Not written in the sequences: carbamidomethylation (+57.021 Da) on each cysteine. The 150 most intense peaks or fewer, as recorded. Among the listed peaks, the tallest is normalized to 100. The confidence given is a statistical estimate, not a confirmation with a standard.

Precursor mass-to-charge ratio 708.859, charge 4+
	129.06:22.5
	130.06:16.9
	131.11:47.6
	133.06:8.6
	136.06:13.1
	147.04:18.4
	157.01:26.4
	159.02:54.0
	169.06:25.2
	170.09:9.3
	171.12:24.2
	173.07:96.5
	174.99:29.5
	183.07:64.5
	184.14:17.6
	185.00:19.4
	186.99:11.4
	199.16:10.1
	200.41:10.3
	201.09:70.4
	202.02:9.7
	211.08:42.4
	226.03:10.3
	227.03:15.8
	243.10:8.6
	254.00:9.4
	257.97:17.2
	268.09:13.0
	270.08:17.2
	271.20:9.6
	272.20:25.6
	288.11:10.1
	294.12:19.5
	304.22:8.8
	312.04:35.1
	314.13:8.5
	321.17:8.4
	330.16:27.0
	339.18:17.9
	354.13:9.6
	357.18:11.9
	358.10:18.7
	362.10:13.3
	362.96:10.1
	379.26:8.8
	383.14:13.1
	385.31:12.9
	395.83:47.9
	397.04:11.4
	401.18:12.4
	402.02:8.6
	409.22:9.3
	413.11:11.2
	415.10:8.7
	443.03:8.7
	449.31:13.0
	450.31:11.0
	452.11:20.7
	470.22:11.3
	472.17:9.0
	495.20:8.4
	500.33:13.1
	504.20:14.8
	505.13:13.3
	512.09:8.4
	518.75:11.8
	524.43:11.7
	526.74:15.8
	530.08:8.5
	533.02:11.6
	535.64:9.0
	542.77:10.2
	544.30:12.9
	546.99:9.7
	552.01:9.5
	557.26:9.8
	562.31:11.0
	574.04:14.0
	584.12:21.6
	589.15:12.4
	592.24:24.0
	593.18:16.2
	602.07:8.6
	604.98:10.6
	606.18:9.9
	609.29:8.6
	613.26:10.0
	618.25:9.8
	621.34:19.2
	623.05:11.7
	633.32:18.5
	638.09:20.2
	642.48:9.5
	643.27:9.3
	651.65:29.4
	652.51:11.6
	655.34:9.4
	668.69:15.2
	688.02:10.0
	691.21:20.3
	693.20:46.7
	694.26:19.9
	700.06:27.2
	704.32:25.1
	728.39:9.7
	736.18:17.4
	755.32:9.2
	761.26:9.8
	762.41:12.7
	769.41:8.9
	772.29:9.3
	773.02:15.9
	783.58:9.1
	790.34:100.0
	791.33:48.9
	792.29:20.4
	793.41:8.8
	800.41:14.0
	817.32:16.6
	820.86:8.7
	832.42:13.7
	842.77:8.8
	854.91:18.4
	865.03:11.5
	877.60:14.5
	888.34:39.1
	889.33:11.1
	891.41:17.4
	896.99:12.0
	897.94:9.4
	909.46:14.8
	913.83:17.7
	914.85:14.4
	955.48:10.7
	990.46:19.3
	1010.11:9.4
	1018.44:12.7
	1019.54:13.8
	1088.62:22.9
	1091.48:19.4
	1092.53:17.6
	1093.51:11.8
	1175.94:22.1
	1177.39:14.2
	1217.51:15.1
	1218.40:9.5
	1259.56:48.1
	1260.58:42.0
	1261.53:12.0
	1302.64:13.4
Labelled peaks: [(174.99, "y1"), (288.11, "y2"), (592.24, "y5"), (693.20, "y6"), (790.34, "y7"), (395.83, "y7^2"), (990.46, "y9"), (1091.48, "y10"), (1259.56, "y12"), (896.99, "y16^2"), (1018.44, "y18^2"), (159.02, "b2"), (272.20, "b3"), (157.01, "y1-18"), (772.29, "y7-18"), (131.11, "a2"), (694.26, "y6 M+1"), (791.33, "y7 M+1"), (1260.58, "y12 M+1")]
Ranking: {"SALPLTTLQDHMQHPATSLPTGSCLR": "99%"}
Chemical formula: C120H198N36O39S2 | Share of listed intensity explained: 24% | Backbone bonds with an ion: 12 of 25 | Protein match: RING-type E3 ubiquitin transferase (Sh3rf3, M0R6D9) | Protein positions: 562-587 | Taxon: Rattus norvegicus

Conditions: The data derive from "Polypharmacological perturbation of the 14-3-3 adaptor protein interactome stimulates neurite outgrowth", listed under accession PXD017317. The sample is from Rattus norvegicus. Conditions of this sample: material: cortical neuron lysate; time: 7 days in vitro; extract: GST-14-3-3 epsilon pull-down. The protease here was trypsin. Data acquired on Orbitrap Fusion. Fragment tolerance: 0.5 m/z.